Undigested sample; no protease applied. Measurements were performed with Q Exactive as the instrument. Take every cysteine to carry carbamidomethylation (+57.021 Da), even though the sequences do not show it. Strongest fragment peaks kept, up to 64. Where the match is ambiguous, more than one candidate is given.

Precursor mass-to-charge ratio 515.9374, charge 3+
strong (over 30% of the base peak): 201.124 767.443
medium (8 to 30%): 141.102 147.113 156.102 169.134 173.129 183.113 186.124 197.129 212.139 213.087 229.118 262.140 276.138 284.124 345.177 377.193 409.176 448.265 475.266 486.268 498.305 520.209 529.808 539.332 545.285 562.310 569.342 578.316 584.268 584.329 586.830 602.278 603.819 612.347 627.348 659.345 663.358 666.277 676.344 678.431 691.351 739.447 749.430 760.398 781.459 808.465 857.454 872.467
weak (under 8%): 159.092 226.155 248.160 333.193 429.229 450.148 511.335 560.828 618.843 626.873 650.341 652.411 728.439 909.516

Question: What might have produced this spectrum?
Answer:
#1 DIIRAPTIEQM[+15.9949]KD | 99%

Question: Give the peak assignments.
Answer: 201.124 a2+ | 229.118 b2+ | 262.140 y2+ | 345.177 y3-CH4SO+ | 409.176 y3+ | 498.305 b4+ | 520.209 y4-NH3+ | 569.342 b5+ | 602.278 y5-CH4SO+ | 627.348 y11-CH4SO++ | 650.341 y11-H2O++ | 659.345 y11++ | 666.277 y5+ | 739.447 a7+ | 749.430 b7-H2O+ | 767.443 b7+

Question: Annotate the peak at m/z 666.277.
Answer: The peak at m/z 666.277 comes from y5+, that is, the last 5 residues (EQMKD), charge 1+.

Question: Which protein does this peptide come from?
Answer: Mitogen-activated protein kinase 1 (Mapk1, P63085, Mus musculus), residues 86 to 98; the same sequence is also encoded elsewhere (other genes: 1).

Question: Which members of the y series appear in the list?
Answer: y2, y3, y5 and y11.

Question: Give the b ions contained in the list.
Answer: b2, b4, b5 and b7.